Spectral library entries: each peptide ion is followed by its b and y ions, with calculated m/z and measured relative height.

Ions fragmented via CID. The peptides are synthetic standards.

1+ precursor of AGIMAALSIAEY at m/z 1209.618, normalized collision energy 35
444.228	14	b(5)
495.245	43	y(4)
515.265	71	b(6)
628.349	143	b(7)
695.361	29	y(6)
715.381	100	b(8)
766.398	43	y(7)
828.465	214	b(9)
837.435	29	y(8)
899.502	271	b(10)
968.476	29	y(9)
1028.544	442	b(11)
1081.560	999	y(10)

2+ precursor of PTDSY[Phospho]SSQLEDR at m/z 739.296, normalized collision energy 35
290.146	290	y(2)
314.135	220	b(3)
401.167	170	b(4)
417.701	20	y(7)++
419.188	460	y(3)
532.273	569	y(4)
539.216	30	y(8)++
582.732	50	y(9)++
640.246	80	y(10)++
644.196	180	b(5)
660.331	230	y(5)
690.769	410	y(11)++
747.363	350	y(6)
818.260	30	b(7)
834.395	999	y(7)
946.319	170	b(8)
1059.403	190	b(9)
1077.425	430	y(8)
1164.457	749	y(9)
1188.446	190	b(10)
1279.484	729	y(10)
1303.473	200	b(11)
1380.531	170	y(11)

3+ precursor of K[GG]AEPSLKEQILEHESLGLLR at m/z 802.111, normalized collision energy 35
270.642	10	b(4)++
286.200	30	y(5)++
288.203	40	y(2)
314.182	150	b(2)
329.716	10	y(6)++
370.701	20	b(6)++
401.287	20	y(3)
443.225	500	b(3)
458.309	130	y(4)
462.767	190	y(8)++
499.269	50	b(8)++
527.288	60	y(9)++
540.278	30	b(4)
563.299	60	b(9)++
571.393	100	y(5)
583.830	80	y(10)++
619.841	110	b(10)++
627.310	50	b(5)
640.372	70	y(11)++
658.425	430	y(6)
676.383	120	b(11)++
704.401	110	y(12)++
740.394	200	b(6)
768.923	60	y(13)++
787.467	420	y(7)
809.433	50	b(13)++
832.970	150	y(14)++
868.489	30	b(7)
873.955	100	b(14)++
889.512	110	y(15)++
917.471	90	b(15)++
924.526	490	y(8)
933.028	90	y(16)++
974.013	160	b(16)++
981.555	999	y(17)++
997.531	60	b(8)
1002.523	80	b(17)++
1046.076	280	y(18)++
1053.569	310	y(9)
1059.066	40	b(18)++
1081.594	280	y(19)++
1115.608	140	b(19)++
1125.590	50	b(9)
1166.653	200	y(10)
1238.674	60	b(10)
1279.737	50	y(11)
1351.758	20	b(11)
1407.795	30	y(12)
1480.801	50	b(12)
1536.838	30	y(13)